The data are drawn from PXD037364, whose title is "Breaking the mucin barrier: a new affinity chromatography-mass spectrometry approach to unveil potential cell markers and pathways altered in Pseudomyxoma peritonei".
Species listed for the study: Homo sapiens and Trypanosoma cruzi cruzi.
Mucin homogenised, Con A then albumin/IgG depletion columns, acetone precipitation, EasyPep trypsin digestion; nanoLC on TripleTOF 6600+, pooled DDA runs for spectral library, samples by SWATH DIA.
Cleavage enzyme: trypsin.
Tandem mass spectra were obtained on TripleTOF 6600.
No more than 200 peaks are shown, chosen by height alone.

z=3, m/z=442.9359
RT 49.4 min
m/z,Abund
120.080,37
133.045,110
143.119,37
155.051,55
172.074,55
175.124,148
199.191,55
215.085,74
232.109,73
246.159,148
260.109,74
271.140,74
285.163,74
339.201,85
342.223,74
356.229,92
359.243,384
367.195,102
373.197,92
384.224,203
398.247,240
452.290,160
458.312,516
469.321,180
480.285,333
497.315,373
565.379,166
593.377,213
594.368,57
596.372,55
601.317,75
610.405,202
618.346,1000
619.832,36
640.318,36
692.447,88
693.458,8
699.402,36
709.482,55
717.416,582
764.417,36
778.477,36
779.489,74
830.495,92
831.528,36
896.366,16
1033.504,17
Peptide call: LLGNVLVC(cam)VLAR
Match confidence: 99%
PTMs: carbamidomethylation on C8; Elemental formula: C59H107N17O15S; Precursor mass error: +0.4 ppm; Explained intensity: 71%; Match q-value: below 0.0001; Source protein: Hemoglobin subunit delta (HBD, P02042); Residues: 106-117
Identified fragments:
ion	m/z
y2	246.159
y3	359.243
y4	458.312
y5	618.346
y6	717.416
y7	830.495
b4	398.247
b5	497.315
b6	610.405
y3-NH3	342.223
y5-NH3	601.317
b5-NH3	480.285
b6-NH3	593.377
b7-NH3	692.447
a5	469.321
internal-GN	172.074
internal-VC(cam)	260.109
internal-LVC(cam)	373.197
imm C(cam)	133.045